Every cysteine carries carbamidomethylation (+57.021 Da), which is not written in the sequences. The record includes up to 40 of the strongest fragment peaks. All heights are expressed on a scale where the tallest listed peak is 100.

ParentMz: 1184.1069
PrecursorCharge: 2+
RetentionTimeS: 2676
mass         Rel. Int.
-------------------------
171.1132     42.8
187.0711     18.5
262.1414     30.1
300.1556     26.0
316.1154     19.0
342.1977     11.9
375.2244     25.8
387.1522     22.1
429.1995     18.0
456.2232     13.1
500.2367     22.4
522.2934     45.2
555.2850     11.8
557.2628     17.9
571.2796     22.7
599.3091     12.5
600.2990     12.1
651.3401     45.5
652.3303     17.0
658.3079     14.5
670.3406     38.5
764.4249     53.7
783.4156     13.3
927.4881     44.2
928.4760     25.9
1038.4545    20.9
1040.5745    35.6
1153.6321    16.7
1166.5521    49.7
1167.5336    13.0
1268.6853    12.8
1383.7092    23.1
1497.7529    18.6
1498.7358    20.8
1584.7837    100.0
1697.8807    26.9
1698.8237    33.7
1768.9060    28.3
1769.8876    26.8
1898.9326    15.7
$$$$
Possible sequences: {"AVIGEEALSNDDILYLEFLDK": "high, 99%"}
Elemental formula: C107H167N23O37
Theoretical neutral mass: 2366.1893 Da
Precursor error: +4.2 ppm
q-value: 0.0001
Measured neutral mass: 2366.199 Da
Order taken from the database: A1-V2, I3-E6, D12-I13, D20-K21
What each peak is:
262.1414 y2
375.2244 y3
522.2934 y4
651.3401 y5
764.4249 y6
927.4881 y7
1040.5745 y8
1268.6853 y10
1383.7092 y11
1497.7529 y12
1584.7837 y13
1697.8807 y14
1768.9060 y15
171.1132 b2
599.3091 b6
670.3406 b7
783.4156 b8
652.3303 b7-H2O
187.0711 internal-GE
300.1556 internal-IGE
316.1154 internal-GEE
387.1522 internal-GEEA
429.1995 internal-IGEE

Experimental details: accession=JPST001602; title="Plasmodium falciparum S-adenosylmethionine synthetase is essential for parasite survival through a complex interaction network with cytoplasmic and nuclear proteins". Sample details: organism: Plasmodium falciparum; strain: NF54; extract: streptavidin pull-down of biotinylated proteins; method: nanoLC-MS/MS Orbitrap Exploris 480 DDA positive mode. The protease here was trypsin. Fragmented by HCD.